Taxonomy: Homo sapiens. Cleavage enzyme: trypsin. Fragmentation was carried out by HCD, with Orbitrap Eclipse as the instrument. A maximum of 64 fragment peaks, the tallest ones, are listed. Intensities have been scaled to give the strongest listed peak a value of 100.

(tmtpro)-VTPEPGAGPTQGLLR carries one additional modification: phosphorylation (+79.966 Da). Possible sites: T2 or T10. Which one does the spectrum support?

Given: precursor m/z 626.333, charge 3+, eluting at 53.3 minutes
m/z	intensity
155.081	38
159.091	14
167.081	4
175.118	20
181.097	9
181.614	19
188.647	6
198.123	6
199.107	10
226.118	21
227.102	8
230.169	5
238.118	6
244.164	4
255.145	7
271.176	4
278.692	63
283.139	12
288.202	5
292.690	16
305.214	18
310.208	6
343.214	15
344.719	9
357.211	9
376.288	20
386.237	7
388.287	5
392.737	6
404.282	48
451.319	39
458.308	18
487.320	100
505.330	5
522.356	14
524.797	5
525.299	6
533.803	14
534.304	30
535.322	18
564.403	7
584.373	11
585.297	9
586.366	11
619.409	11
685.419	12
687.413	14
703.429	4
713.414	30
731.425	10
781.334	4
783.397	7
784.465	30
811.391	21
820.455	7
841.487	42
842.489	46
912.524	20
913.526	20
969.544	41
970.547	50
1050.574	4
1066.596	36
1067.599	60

So it is T2: (tmtpro)-VT(ph)PEPGAGPTQGLLR. The modification must be on T2, not on T10, to fit y8 at 841.487, y10 at 969.544 and y11 at 1066.596.

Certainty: 0.99
Fragment annotation: 155.08 is internal PG, 175.12 is y1, 181.10 is internal PT-H2O, 199.11 is internal PT, 226.12 is internal PGA, 227.10 is internal PE, 271.18 is y2-NH3, 283.14 is internal PGAG, 288.20 is y2, 305.21 is cleaved tag, 376.29 is a1, 392.74 is y7^2+, 404.28 is b1, 458.31 is y4, 487.32 is b2-H3PO4, 524.80 is y11-H2O^2+, 525.30 is y11-H2O^2+ M+1, 533.80 is y11^2+, 584.37 is b3-H3PO4, 585.30 is b2, 586.37 is y5, 687.41 is y6, 713.41 is b4-H3PO4, 783.40 is a4, 784.47 is y7, 811.39 is b4, 841.49 is y8, 912.52 is y9, 913.53 is y9 M+1, 969.54 is y10, 1066.60 is y11